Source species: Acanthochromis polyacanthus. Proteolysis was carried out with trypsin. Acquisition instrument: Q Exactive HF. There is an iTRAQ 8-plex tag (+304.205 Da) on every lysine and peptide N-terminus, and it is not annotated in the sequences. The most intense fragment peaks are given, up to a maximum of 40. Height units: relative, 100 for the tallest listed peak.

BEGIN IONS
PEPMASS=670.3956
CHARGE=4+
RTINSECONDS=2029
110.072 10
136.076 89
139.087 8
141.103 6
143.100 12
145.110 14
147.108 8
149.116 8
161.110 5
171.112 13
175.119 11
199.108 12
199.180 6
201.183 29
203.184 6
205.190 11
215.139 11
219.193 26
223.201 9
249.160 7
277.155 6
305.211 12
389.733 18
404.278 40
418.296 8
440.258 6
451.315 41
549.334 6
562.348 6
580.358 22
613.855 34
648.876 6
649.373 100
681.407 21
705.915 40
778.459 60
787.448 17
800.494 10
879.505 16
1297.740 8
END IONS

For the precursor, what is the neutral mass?
Applying (m/z − 1.00728) × 4 yields 2677.553 Da.

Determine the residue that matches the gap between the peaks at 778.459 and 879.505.
The gap amounts to 101.046; the matching residue is threonine (T) at residue mass 101.048.

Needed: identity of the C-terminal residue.
That is lysine (K).

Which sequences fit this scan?
REPLPSLEAIYLITPTEK [0.99]

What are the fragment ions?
[(136.076, "immonium Y"), (171.112, "internal-TP-CO"), (199.108, "internal-TP"), (215.139, "internal-IT"), (249.160, "internal-IY-CO"), (277.155, "internal-IY"), (305.211, "cleaved tag"), (389.733, "y4(2+)"), (440.258, "y5(2+)"), (451.315, "y1"), (549.334, "b7(2+)"), (562.348, "y2-H2O"), (580.358, "y2"), (613.855, "b8(2+)"), (649.373, "b9(2+)"), (681.407, "y3"), (705.915, "b10(2+)"), (778.459, "y4"), (787.448, "b11(2+)"), (800.494, "b4"), (879.505, "y5"), (1297.740, "b9")]

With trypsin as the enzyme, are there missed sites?
Missed sites: 1, after R1.